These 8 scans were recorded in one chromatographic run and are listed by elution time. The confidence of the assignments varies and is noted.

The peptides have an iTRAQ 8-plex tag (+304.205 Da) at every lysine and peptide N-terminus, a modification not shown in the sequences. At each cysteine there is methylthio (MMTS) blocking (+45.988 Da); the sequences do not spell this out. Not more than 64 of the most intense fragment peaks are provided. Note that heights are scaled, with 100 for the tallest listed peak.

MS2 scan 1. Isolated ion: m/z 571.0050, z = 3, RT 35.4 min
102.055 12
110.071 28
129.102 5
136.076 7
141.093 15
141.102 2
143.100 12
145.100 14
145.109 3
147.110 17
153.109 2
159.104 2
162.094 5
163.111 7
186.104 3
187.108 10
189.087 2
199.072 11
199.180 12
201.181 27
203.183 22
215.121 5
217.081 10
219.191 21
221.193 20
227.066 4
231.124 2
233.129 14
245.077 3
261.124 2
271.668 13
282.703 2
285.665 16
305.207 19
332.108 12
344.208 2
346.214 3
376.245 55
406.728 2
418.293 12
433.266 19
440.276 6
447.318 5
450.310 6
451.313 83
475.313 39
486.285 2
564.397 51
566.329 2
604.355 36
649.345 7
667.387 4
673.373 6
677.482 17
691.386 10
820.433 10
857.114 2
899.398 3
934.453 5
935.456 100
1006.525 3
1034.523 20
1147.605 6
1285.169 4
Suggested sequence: AVESEDVLIK
Confidence in the match: near certain
Could also be: -
Observed mass: 1709.993 Da
Fragment annotation:
mz,ion
451.313,y1+
564.397,y2+
282.703,y2++
677.482,y3+
376.245,b1+
475.313,b2+
604.355,b3+
691.386,b4+
820.433,b5+
935.456,b6+
1034.523,b7+
1147.605,b8+
673.373,b4-H2O+
447.318,a2+
1006.525,a7+
189.087,int. ES-CO
199.072,int. ES-H2O
217.081,int. ES
227.066,int. ED-H2O
245.077,int. ED
332.108,int. SED
102.055,Imm-E

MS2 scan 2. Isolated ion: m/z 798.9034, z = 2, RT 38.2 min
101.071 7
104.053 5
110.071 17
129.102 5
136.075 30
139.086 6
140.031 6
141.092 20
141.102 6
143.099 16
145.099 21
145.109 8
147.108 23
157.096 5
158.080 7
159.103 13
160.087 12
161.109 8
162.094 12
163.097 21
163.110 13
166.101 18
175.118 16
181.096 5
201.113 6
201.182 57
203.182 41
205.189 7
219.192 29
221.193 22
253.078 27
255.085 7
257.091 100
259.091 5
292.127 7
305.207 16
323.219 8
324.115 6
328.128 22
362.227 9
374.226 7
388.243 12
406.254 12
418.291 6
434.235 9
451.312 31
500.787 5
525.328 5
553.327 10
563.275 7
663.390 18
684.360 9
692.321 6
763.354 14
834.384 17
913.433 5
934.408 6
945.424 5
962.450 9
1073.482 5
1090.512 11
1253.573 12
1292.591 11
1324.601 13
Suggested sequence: TFMCTPDK
Confidence in the match: very likely
Could also be: -
Observed mass: 1595.792 Da
Fragment annotation:
mz,ion
451.312,y1+
663.390,y3+
913.433,y5+
406.254,b1+
553.327,b2+
684.360,b3+
934.408,b5+
525.328,a2+
104.053,Imm-M
305.207,tag ion

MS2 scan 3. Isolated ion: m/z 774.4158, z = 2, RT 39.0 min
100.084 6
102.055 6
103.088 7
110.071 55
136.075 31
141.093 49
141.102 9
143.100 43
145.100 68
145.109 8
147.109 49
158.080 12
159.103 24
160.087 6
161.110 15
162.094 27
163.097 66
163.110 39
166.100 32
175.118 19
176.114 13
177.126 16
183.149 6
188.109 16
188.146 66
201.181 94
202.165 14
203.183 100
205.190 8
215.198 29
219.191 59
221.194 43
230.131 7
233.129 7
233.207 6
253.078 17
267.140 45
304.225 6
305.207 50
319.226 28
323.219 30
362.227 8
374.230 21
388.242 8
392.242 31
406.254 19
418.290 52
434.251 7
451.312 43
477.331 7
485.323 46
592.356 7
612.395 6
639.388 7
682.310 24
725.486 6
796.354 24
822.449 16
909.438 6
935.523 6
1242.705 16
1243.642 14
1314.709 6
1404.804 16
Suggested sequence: LCDNLSTK
Confidence in the match: very likely
Could also be: -
Observed mass: 1546.817 Da
Fragment annotation:
mz,ion
451.312,y1+
639.388,y3+
418.290,b1+
682.310,b3+
796.354,b4+
909.438,b5+
305.207,tag ion

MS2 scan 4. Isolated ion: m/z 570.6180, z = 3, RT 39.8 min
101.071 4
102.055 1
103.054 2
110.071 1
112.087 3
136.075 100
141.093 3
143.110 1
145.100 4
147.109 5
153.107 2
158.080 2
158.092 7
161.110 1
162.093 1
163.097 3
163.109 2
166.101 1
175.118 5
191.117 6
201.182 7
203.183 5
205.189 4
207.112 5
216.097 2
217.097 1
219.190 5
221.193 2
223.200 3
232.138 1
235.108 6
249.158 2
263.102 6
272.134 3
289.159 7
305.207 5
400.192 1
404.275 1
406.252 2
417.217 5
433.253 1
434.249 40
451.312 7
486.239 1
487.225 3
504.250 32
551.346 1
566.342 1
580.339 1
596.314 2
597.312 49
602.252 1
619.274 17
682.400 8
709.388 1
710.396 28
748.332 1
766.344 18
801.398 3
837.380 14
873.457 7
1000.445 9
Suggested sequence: EYIYAFDSQGGR
Confidence in the match: near certain
Could also be: -
Observed mass: 1708.832 Da
Fragment annotation:
mz,ion
175.118,y1+
232.138,y2+
289.159,y3+
417.217,y4+
504.250,y5+
619.274,y6+
766.344,y7+
837.380,y8+
1000.445,y9+
434.249,b1+
597.312,b2+
710.396,b3+
873.457,b4+
158.092,y1-NH3+
272.134,y3-NH3+
400.192,y4-NH3+
486.239,y5-H2O+
487.225,y5-NH3+
602.252,y6-NH3+
748.332,y7-H2O+
406.252,a1+
682.400,a3+
207.112,int. YA-CO
216.097,int. SQ
235.108,int. YA
263.102,int. FD
101.071,Imm-Q
102.055,Imm-E
112.087,Imm-R-NH3
136.075,Imm-Y
305.207,tag ion

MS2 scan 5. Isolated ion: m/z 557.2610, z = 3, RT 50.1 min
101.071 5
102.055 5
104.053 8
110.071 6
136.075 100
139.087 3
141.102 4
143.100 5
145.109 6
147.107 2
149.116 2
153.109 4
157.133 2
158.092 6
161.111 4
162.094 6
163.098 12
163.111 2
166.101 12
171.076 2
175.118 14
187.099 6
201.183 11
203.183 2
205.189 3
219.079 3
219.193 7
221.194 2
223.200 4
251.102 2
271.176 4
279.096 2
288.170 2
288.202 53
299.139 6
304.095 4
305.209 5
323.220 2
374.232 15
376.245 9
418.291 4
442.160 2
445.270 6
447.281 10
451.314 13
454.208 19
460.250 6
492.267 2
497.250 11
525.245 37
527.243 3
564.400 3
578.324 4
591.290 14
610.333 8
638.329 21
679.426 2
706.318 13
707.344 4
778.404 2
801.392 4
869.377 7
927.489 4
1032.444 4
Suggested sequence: CALYYDMGDIR
Confidence in the match: toss-up
Could also be: CAIYYDMGDIR (toss-up)
I/L variants: identical fragment masses.
Observed mass: 1668.761 Da
Fragment annotation (first sequence):
mz,ion
175.118,y1+
288.202,y2+
460.250,y4+
591.290,y5+
706.318,y6+
869.377,y7+
1032.444,y8+
454.208,b1+
525.245,b2+
638.329,b3+
801.392,b4+
158.092,y1-NH3+
271.176,y2-NH3+
497.250,a2+
610.333,a3+
251.102,int. YD-CO
279.096,int. YD
304.095,int. DMG
442.160,int. YYD
104.053,Imm-M
136.075,Imm-Y
305.209,tag ion

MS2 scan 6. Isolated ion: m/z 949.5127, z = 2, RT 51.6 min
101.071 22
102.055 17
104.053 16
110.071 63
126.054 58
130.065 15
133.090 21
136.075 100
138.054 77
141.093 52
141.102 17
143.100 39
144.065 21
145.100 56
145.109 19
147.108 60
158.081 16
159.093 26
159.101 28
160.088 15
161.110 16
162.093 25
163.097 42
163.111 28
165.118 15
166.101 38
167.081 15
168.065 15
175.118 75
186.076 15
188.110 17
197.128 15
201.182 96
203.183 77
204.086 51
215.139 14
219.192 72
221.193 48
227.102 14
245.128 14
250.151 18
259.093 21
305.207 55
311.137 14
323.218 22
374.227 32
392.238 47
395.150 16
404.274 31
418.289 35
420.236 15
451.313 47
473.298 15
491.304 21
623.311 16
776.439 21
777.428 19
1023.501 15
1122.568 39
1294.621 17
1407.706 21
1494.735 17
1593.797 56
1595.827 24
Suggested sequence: SVLGDVGITEVFSDR
Confidence in the match: very likely
Could also be: -
Observed mass: 1897.011 Da
Fragment annotation:
mz,ion
175.118,y1+
623.311,y5+
1023.501,y9+
1122.568,y10+
1294.621,y12+
1407.706,y13+
392.238,b1+
491.304,b2+
776.439,b5+
473.298,b2-H2O+
102.055,Imm-E

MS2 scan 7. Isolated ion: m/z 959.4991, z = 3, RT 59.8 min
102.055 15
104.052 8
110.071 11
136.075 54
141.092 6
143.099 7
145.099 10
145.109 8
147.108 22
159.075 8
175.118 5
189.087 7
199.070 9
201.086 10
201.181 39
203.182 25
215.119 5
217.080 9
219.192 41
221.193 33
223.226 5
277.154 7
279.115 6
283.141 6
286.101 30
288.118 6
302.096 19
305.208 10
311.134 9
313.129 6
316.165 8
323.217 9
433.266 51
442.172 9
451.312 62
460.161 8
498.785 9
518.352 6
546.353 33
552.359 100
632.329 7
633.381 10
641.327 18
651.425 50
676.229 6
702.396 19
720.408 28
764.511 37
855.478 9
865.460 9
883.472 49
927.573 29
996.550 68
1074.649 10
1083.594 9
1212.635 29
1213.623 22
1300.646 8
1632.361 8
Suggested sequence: QLSSYISESAEGDMFYLVTK
Confidence in the match: near certain
Could also be: -
Observed mass: 2875.475 Da
Fragment annotation:
mz,ion
451.312,y1+
552.359,y2+
651.425,y3+
764.511,y4+
927.573,y5+
1074.649,y6+
433.266,b1+
546.353,b2+
633.381,b3+
720.408,b4+
883.472,b5+
996.550,b6+
1083.594,b7+
1212.635,b8+
702.396,b4-H2O+
865.460,b5-H2O+
518.352,a2+
855.478,a5+
159.075,int. SA
199.070,int. SE-H2O
201.086,int. AE
217.080,int. SE
277.154,int. YI
279.115,int. MF
283.141,int. FY-CO
288.118,int. ESA
302.096,int. EGD
311.134,int. FY
442.172,int. MFY
102.055,Imm-E
104.052,Imm-M
136.075,Imm-Y
305.208,tag ion

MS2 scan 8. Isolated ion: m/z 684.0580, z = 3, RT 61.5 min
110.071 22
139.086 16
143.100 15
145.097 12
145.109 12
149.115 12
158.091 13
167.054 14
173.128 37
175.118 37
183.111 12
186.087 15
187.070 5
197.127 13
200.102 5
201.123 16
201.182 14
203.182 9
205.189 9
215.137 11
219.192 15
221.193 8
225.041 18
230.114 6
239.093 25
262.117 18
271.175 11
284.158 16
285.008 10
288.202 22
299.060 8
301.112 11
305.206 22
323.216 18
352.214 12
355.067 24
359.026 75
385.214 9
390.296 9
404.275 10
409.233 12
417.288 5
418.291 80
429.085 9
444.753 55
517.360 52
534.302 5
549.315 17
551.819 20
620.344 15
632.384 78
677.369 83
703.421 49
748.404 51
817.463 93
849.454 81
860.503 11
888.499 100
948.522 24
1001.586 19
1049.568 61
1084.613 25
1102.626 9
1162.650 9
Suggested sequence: VLNRDYPATAPM[+15.9949]ILR
Confidence in the match: likely
Could also be: -
Observed mass: 2049.152 Da
Fragment annotation:
mz,ion
175.118,y1+
288.202,y2+
817.463,y7+
409.233,y7++
888.499,y8+
444.753,y8++
404.275,b1+
517.360,b2+
1162.650,b7+
158.091,y1-NH3+
271.175,y2-NH3+
1084.613,y10-CH4SO+

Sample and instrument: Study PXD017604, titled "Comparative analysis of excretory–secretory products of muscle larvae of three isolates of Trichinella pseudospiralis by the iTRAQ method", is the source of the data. The sample was prepared from Trichinella pseudospiralis. The sample: material: excretory-secretory products of muscle larvae; time: muscle larva stage; isolates mixed: USA, Australia, Russia (2 channels each). The digesting enzyme was trypsin. The experiment used Q Exactive as its mass spectrometer.